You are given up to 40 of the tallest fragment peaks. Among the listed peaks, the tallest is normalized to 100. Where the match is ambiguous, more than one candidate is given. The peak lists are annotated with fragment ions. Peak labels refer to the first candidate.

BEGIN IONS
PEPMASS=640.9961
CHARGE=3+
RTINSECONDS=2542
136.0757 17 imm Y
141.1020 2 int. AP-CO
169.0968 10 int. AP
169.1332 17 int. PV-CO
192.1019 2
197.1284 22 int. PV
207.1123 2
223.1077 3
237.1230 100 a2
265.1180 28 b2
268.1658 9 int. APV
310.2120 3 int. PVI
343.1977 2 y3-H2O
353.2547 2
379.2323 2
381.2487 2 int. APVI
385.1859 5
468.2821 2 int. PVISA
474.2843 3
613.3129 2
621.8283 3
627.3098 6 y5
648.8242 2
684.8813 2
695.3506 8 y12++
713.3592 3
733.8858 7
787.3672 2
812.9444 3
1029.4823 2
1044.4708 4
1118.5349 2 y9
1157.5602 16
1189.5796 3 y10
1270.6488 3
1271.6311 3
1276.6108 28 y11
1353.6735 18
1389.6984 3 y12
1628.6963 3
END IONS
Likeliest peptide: TYAPVISAEKAYHEQLT
Conf.: 0.90
PTMs: none | Monoisotopic mass: 1919.9629 Da | Backbone bonds with an ion: 6 of 16 | Source protein: Tubulin alpha-1C chain (TUBA1C, Q9BQE3) | Species: Homo sapiens

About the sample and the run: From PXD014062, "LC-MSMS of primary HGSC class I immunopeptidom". Source species: Homo sapiens. Recorded for this sample: material: ovarian tumor tissue; clinical group: high-grade serous ovarian carcinoma; extract: MHC class I immunoprecipitated peptides (W6/32). No enzymatic digestion preceded the measurement of these peptides. Spectra were acquired on Q Exactive HF.